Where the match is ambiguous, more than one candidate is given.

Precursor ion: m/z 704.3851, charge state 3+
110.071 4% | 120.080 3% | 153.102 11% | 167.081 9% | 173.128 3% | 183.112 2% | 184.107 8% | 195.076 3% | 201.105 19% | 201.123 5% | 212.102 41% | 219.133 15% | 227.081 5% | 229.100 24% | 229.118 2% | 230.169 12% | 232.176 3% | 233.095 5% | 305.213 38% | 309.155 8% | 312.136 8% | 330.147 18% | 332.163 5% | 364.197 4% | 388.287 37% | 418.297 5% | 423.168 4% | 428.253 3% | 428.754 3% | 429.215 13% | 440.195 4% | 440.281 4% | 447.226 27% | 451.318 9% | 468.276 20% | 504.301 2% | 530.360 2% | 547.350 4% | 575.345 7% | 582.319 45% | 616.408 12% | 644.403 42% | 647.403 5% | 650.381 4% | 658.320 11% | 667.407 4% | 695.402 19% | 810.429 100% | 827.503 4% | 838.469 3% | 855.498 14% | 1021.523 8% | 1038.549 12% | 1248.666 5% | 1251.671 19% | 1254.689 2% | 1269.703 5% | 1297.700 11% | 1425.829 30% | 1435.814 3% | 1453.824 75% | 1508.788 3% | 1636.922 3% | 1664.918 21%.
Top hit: [TMTpro]-YNLDPNK[TMTpro]PNPMTV
How sure: 99%
Molecular formula: C82[13C]14H153N19[15N]4O27S | Precursor mass error: -2.1 ppm | Intensity explained: 75%
Peak labels: 184.107: internal PN-CO, 201.105: internal PM-CO, 201.123: y2-H2O, 212.102: internal PN, 219.133: y2, 229.100: internal PM, 229.118: internal LD, 233.095: internal MT, 305.213: whole tag, 309.155: internal PNP, 312.136: internal PMT-H2O, 330.147: internal PMT, 332.163: y3-H2O, 429.215: y4-H2O, 440.195: internal PNPM, 440.281: a1, 447.226: y4, 468.276: b1, 530.360: internal K[TMTpro]P, 547.350: internal NK[TMTpro], 582.319: b2, 644.403: internal PNK[TMTpro], 658.320: y6, 667.407: a3, 695.402: b3, 810.429: b4, 855.498: internal PNK[TMTpro]PN, 1021.523: b6, 1425.829: a7, 1435.814: b7-H2O, 1453.824: b7, 1636.922: a9, 1664.918: b9

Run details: The digest was prepared with trypsin. Analysis was carried out on Orbitrap Exploris 480. Fragment m/z values are singly charged equivalents where a charge could be assigned, and as recorded otherwise.